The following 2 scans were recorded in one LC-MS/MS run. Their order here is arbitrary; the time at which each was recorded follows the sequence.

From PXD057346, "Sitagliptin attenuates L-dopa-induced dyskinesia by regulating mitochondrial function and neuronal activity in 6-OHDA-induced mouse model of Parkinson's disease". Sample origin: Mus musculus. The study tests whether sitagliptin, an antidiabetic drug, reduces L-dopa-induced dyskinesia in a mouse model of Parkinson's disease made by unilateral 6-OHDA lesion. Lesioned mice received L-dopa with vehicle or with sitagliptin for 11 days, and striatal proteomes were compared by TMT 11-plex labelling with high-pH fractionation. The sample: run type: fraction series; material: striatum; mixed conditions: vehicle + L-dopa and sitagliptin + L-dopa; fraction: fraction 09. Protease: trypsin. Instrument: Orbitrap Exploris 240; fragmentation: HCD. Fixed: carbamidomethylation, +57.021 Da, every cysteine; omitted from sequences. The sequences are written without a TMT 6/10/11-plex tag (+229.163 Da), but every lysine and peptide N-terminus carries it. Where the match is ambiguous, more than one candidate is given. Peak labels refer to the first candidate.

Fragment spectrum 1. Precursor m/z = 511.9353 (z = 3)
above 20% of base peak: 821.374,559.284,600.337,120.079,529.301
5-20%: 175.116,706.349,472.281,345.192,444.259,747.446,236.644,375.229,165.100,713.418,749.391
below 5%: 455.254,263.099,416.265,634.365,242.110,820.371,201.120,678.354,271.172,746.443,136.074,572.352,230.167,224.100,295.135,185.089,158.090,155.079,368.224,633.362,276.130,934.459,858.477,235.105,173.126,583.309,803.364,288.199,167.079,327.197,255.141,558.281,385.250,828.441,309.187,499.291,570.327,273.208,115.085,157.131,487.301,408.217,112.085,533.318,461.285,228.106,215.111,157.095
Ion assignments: 175.116: y1 +R, 288.199: y2 +I, 375.229: y3 +S, 472.281: y4 +P, 236.644: y4(2+), 529.301: y5 +G, 600.337: y6 +A, 713.418: y7 +I, 828.441: y8 +D, 345.192: b1 +D, 444.259: b2 +V, 559.284: b3 +D, 706.349: b4 +F, 821.374: b5 +D, 934.459: b6 +I, 158.090: y1-NH3, 271.172: y2-NH3, 455.254: y4-NH3, 583.309: y6-NH3, 803.364: b5-H2O, 416.265: a2, 678.354: a4, 155.079: internal GP, 157.095: internal PS-CO, 167.079: internal PS-H2O, 173.126: internal SI-CO, 185.089: internal PS, 201.120: internal SI, 224.100: internal GPS-H2O, 235.105: internal DF-CO, 242.110: internal GPS, 263.099: internal DF, 112.085: imm R-NH3, 120.079: imm F, 230.167: cleaved tag
Best candidate: DVDFDIAGPSIR
Est. probability: 99%
Competing matches: nothing close
Elution time: 76.2 minutes

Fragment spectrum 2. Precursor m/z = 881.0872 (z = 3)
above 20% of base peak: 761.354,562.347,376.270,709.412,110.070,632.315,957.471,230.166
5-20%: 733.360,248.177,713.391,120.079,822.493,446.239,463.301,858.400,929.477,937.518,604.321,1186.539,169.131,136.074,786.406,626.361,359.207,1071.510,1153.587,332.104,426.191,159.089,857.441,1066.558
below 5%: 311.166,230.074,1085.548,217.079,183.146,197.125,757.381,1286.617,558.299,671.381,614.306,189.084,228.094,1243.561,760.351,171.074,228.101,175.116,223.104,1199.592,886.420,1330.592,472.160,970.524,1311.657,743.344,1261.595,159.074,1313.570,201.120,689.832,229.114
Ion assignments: 376.270: y1 +K, 562.347: y2 +W, 709.412: y3 +F, 822.493: y4 +L, 937.518: y5 +D, 1066.558: y6 +E, 1153.587: y7 +S, 1311.657: y9 +GT, 359.207: b1 +E, 446.239: b2 +S, 632.315: b3 +W, 761.354: b4 +E, 858.400: b5 +P, 957.471: b6 +V, 1071.510: b7 +N, 1186.539: b8 +N[+0.9840], 1243.561: b9 +G, 1330.592: b10 +S, 614.306: b3-H2O, 743.344: b4-H2O, 1313.570: b10-NH3, 604.321: a3, 733.360: a4, 929.477: a6, 159.074: internal GT, 169.131: internal PV-CO, 171.074: internal TS-H2O, 189.084: internal TS, 197.125: internal PV, 201.120: internal DL-CO, 217.079: internal SE, 229.114: internal DL, 230.074: internal NN[+0.9840], 311.166: internal PVN, 332.104: internal SED, 426.191: internal PVNN[+0.9840], 120.079: imm F, 159.089: imm W, 230.166: cleaved tag
Best candidate: ESWEPVNN[+0.9840]GSGTSEDLFWK
Est. probability: 98%
Competing matches: nothing close
Elution time: 96.2 minutes